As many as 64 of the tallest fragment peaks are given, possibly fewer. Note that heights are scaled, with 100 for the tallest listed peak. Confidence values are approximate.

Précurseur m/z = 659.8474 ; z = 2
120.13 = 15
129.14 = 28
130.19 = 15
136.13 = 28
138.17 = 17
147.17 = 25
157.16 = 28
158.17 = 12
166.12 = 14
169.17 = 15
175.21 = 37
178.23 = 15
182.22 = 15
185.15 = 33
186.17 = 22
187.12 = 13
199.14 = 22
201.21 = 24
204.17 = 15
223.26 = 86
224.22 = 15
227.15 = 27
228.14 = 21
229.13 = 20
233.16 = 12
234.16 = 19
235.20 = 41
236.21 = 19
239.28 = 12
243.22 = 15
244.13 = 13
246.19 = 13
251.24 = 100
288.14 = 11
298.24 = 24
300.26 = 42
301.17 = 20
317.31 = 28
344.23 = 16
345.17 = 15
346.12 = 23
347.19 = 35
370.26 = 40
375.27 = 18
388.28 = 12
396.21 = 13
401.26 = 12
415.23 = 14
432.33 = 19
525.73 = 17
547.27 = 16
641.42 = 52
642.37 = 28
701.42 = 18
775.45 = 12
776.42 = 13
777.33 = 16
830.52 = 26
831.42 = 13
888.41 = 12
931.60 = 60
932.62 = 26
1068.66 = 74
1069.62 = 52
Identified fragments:
175.21 y1
246.19 y2
317.31 y3
701.42 y7
830.52 y8
931.60 y9
1068.66 y10
251.24 b2
388.28 b3
157.16 y1-H2O
300.26 y3-NH3
233.16 b2-H2O
370.26 b3-H2O
223.26 a2
831.42 y8 isotope
932.62 y9 isotope
1069.62 y10 isotope
Top hit: HLHTEAALEAAR
P(correct): 99%
Mods: none
Precursor mass error: +1.0 ppm
Intensity explained: 42%
Bond coverage: 7 of 11
Source protein: Alpha-2-macroglobulin receptor-associated protein (411533, A0A7M7R552)
Protein's organism: Apis mellifera
Stretches of unproven order: H1-L2, A6-E9

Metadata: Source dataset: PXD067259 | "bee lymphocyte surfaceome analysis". Organism(s): Apis mellifera. Hemolymph hemocytes pelleted, washed with EDTA-DPBS or EDTA-ABC, cell-surface shaving with trypsin 1 h at 37°C, supernatant further digested 16 h, Omix tip cleanup; nano LC (uPAC column) on Orbitrap Exploris 240, 60 min DDA shotgun. Protein digestion was performed with trypsin. Recorded with HCD fragmentation (instrument: Orbitrap Exploris 240). Fragments were measured at unit resolution, so match them within 0.5 m/z.